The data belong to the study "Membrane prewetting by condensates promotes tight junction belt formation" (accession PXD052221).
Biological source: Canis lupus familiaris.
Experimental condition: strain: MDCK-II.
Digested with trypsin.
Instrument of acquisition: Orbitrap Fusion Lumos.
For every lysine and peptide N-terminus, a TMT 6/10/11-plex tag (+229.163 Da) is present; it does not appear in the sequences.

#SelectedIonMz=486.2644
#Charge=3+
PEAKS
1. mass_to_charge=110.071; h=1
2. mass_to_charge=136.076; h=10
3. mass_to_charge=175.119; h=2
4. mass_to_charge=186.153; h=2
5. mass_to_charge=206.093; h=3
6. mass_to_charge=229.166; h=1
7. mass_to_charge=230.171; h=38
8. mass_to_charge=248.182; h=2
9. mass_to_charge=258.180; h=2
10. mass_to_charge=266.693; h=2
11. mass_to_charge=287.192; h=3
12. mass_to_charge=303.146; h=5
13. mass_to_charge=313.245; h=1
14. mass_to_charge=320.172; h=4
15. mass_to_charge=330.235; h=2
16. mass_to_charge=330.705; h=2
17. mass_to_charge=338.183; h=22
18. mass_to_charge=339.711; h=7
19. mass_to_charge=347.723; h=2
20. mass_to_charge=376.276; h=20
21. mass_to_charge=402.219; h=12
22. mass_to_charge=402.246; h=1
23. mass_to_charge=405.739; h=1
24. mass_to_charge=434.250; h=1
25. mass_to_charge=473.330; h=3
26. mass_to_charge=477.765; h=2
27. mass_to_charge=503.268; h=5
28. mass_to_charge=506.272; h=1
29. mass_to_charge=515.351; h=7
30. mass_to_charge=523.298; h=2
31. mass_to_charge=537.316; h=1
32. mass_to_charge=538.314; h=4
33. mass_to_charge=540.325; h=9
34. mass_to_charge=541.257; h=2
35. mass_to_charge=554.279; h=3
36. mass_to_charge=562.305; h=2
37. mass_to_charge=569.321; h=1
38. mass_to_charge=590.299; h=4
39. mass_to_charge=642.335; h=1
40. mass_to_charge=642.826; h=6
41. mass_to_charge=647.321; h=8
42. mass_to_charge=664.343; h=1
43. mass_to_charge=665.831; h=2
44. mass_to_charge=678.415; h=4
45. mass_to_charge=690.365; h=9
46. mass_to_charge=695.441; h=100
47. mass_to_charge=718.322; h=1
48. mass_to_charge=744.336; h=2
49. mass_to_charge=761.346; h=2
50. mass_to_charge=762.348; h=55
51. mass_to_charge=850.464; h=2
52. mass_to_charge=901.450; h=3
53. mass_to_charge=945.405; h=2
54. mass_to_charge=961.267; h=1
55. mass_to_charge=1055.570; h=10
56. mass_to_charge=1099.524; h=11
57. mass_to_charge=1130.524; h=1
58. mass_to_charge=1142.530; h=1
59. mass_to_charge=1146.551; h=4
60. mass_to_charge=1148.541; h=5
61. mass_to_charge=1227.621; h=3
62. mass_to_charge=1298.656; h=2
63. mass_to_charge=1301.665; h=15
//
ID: GDTSGDYRK
Match confidence: 99%
Could also be: nothing close
Calculated monoisotopic mass: 1455.7724 Da; Precursor error: -0.7 ppm; Share of listed intensity explained: 68%; Protein's organism: Canis lupus; Observed mass: 1455.771 Da; Residues whose order the peaks leave open: none
Fragment annotation:
136.076 → Imm-Y
230.171 → whole tag
258.180 → y2-NH3^2+
266.693 → y2^2+
287.192 → b1
320.172 → internal YR
339.711 → y3-NH3^2+
376.276 → y1
402.219 → b2
405.739 → y4^2+
434.250 → y5^2+
477.765 → y6^2+
503.268 → b3
515.351 → y2-NH3
541.257 → b8^2+
562.305 → a4
590.299 → b4
647.321 → b5
678.415 → y3-NH3
695.441 → y3
744.336 → b6-H2O
762.348 → b6
850.464 → y5-NH3
1055.570 → y7